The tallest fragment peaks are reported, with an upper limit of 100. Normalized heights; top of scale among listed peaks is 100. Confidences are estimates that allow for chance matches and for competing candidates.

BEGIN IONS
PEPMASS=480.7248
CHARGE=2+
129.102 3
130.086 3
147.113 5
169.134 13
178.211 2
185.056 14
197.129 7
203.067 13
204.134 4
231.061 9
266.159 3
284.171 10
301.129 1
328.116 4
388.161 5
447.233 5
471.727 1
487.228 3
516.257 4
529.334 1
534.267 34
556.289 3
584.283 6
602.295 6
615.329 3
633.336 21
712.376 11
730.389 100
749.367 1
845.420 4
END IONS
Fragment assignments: {"y1 +K": 147.11, "y2 +H": 284.17, "y3 +Y": 447.23, "y4 +S": 534.27, "y5 +V": 633.34, "y6 +P": 730.39, "y7 +D": 845.42, "b2 +DD": 231.06, "b3 +P": 328.12, "y1-H2O": 129.10, "y1-NH3": 130.09, "y4-H2O": 516.26, "y5-H2O": 615.33, "y6-H2O": 712.38, "a2": 203.07, "int(PV-CO)": 169.13, "int(PV)": 197.13, "int(YH)": 301.13, "int(SYH)": 388.16, "int(VSYH)": 487.23, "int(PVSYH)": 584.28}
Ranked matches:
1) DDPVSYHK | 99%
PTMs: none
Formula: C42H61N11O15
Monoisotopic mass: 959.4349 Da
Matched intensity: 88%
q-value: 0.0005
Observed mass: 959.435 Da
Termini: one end was not made by the enzyme
Residues whose order the peaks leave open: none

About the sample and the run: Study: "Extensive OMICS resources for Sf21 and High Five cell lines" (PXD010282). Species listed for the study: Spodoptera frugiperda and Trichoplusia ni. Peptides were produced with trypsin as the protease. The peak lists were processed by MaxQuant, which moves fragments of known charge to their 1+ m/z.